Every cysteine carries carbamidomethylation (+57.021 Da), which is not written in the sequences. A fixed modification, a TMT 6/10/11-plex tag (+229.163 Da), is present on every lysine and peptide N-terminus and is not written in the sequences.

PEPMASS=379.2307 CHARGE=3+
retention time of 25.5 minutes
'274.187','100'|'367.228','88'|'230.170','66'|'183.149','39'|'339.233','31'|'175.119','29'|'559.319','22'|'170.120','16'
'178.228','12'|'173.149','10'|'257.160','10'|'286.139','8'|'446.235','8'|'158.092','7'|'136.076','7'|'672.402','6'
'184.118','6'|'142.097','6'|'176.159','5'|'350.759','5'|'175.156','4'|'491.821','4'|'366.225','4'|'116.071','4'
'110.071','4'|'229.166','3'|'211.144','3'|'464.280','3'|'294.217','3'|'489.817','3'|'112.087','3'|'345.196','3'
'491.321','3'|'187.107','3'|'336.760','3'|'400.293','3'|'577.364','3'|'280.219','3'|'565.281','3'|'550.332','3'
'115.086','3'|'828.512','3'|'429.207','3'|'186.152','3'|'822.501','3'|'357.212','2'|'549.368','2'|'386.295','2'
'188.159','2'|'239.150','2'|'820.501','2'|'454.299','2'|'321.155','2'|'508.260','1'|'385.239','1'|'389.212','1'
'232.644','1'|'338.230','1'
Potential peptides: {"HPIIGDVR": "firm"}
Elemental formula: C48[13C]4H87N14[15N]O13 | Calculated monoisotopic mass: 1134.6712 Da | Mass error: -0.8 ppm | Matched intensity: 76% | Backbone bonds with an ion: 7 of 7
Explained peaks: {"H immonium": 110.071, "R-NH3 immonium": 112.087, "y1-NH3+": 158.092, "y1+": 175.119, "PI-CO internal": 183.149, "b1++": 184.118, "PI internal": 211.144, "whole tag": 230.170, "b2++": 232.644, "y2-NH3+": 257.160, "y2+": 274.187, "IGD internal": 286.139, "a1+": 339.233, "b1+": 367.228, "y3+": 389.212, "y4-NH3+": 429.207, "y4+": 446.235, "b2+": 464.280, "a3+": 549.368, "y5+": 559.319, "b3+": 577.364, "y6+": 672.402}

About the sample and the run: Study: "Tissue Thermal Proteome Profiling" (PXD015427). The sample was sourced from Rattus norvegicus. The protease here was trypsin. These are HCD spectra acquired on Q Exactive.